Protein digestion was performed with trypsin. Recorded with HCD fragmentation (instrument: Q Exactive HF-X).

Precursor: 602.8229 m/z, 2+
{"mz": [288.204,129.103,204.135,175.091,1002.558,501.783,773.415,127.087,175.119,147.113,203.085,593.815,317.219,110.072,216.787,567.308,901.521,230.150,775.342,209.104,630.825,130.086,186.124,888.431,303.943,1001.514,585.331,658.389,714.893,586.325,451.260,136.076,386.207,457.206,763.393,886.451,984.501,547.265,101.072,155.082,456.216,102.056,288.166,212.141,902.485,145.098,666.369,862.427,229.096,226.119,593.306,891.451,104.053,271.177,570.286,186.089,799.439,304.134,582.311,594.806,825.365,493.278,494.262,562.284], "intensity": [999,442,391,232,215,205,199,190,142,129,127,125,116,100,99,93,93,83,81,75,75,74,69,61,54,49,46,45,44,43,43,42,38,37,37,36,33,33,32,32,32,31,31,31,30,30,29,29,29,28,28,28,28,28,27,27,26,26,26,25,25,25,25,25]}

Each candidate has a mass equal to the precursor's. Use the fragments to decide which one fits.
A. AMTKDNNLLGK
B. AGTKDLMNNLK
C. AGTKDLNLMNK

A, namely AMTKDNNLLGK. b and y ions matched: 15 for A, 3 for B and 3 for C.

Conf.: very high, 99%
Interpreted peaks: 104.053 (M immonium) | 129.103 (y1-H2O) | 130.086 (y1-NH3) | 147.113 (y1) | 175.091 (a2) | 186.124 (y2-H2O) | 203.085 (b2) | 204.135 (y2) | 212.141 (int(TK-H2O)) | 229.096 (int(NN)) | 230.150 (int(TK)) | 304.134 (b3) | 317.219 (y3) | 451.260 (y8++) | 457.206 (int(DNNL)) | 501.783 (y9++) | 567.308 (y10++) | 593.815 (precursor-H2O++) | 658.389 (y6) | 773.415 (y7) | 775.342 (b7) | 888.431 (b8) | 901.521 (y8) | 1001.514 (b9) | 1002.558 (y9)